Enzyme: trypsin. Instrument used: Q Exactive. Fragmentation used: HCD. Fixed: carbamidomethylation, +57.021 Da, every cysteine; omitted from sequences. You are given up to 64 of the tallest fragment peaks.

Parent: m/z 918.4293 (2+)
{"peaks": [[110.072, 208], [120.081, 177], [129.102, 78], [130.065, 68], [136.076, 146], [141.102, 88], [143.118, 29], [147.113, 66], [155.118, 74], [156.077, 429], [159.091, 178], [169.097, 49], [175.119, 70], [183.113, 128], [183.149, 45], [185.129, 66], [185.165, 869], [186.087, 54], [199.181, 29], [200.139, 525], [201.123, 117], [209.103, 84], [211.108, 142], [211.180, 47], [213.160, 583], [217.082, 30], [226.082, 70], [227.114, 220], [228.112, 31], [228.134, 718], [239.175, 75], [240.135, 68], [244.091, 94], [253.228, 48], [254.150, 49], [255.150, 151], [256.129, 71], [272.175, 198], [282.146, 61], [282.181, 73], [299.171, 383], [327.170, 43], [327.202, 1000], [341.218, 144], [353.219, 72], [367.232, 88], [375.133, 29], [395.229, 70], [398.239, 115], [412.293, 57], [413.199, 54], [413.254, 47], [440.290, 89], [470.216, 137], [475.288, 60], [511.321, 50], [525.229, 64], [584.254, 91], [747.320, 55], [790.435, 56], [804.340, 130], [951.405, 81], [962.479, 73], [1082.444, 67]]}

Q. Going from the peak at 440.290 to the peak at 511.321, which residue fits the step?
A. Gap: 71.031 | Match: alanine (A) | Residue mass: 71.037

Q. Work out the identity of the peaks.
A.
y1	156.077
y2	227.114
y3	413.199
y4	470.216
y5	584.254
y6	747.320
y7	804.340
y8	951.405
y9	1082.444
b2	213.160
b3	327.202
b4	440.290
b5	511.321
y2-H2O	209.103
a2	185.165
a4	412.293
internal-LA	185.129
internal-AN	186.087
internal-IN-CO	200.139
internal-NE-H2O	226.082
internal-IN	228.134
internal-NE	244.091
internal-NLA	299.171
internal-INL	341.218
internal-NEM	375.133
immonium H	110.072
immonium F	120.081
immonium Y	136.076
immonium W	159.091

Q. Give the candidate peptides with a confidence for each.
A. VINLANEMFGYNGWAH
Chance of being right: 99%
Not ruled out: -

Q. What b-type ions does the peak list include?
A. b2, b3, b4 and b5.

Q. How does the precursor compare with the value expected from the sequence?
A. Calculated m/z: 918.4303; error: -1.1 ppm.

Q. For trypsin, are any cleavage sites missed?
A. Count: 0.